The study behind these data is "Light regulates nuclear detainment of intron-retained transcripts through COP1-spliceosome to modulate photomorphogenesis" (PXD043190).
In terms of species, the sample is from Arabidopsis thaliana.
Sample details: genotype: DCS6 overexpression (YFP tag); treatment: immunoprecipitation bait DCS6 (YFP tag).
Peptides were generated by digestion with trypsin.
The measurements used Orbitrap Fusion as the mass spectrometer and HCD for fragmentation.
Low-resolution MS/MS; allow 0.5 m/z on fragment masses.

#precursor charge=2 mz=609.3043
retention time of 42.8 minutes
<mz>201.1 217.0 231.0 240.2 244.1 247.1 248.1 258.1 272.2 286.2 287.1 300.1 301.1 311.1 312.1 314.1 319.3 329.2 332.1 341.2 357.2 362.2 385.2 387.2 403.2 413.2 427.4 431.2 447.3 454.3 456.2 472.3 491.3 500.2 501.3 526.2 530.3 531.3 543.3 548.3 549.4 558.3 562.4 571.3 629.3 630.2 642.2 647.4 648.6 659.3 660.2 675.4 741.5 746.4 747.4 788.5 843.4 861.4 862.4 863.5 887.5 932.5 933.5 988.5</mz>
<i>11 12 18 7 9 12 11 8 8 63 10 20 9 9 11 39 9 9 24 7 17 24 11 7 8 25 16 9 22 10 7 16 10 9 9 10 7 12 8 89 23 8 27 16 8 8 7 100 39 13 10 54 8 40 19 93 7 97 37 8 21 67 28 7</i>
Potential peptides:
1. GDLADVVGENTK | almost certain, 99%
Chemical formula: C50H84N14O21
Calculated mass: 1216.5935 Da
Precursor mass error: +0.4 ppm
Intensity explained: 55%
Bond coverage: 8 of 11
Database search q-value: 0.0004
Measured neutral mass: 1216.594 Da
Stretches of unproven order: G1-L3, T11-K12
Assignments: 647.4 [y6]; 861.4 [y8]; 548.3 [y5]; 932.5 [y9]; 286.2 [b3]; 746.4 [y7]; 648.6 [y6 13C]; 862.4 [y8 13C]; 933.5 [y9 13C]; 362.2 [y3]; 549.4 [y5 13C]; 747.4 [y7 13C]; 357.2 [b4]; 571.3 [b6]; 472.3 [b5]; 531.3 [y5-17]; 248.1 [y2]; 491.3 [y4]; 454.3 [b5-18]; 329.2 [a4]; 543.3 [a6]; 258.1 [a3]; 629.3 [y6-18]; 843.4 [y8-18]; 530.3 [y5-18]